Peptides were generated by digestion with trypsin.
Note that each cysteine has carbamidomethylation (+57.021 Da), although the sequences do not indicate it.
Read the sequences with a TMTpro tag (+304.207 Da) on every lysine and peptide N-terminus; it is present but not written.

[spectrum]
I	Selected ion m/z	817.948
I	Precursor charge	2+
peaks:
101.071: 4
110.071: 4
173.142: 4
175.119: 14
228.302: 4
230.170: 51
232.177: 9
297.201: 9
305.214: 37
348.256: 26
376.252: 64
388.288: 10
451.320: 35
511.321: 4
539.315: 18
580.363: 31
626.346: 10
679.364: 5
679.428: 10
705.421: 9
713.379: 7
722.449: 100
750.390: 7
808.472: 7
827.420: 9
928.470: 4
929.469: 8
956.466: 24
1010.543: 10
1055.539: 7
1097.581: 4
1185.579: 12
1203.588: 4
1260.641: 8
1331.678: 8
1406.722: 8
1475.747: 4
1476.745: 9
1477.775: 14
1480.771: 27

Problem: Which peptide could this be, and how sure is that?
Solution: AYSSNEVEK (99%)

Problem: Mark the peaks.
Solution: intact tag = 305.214 | a1 = 348.256 | b1 = 376.252 | y1 = 451.320 | a2 = 511.321 | b2 = 539.315 | y2 = 580.363 | b3 = 626.346 | y3 = 679.428 | b4 = 713.379 | y4 = 808.472 | b5 = 827.420 | a6 = 928.470 | b6 = 956.466 | b7 = 1055.539

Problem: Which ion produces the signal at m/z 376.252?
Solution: What appears at m/z 376.252 is b1, namely the first residue (A), charge 1+.

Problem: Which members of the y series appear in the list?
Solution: y1, y2, y3 and y4.

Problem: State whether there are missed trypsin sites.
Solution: No missed sites.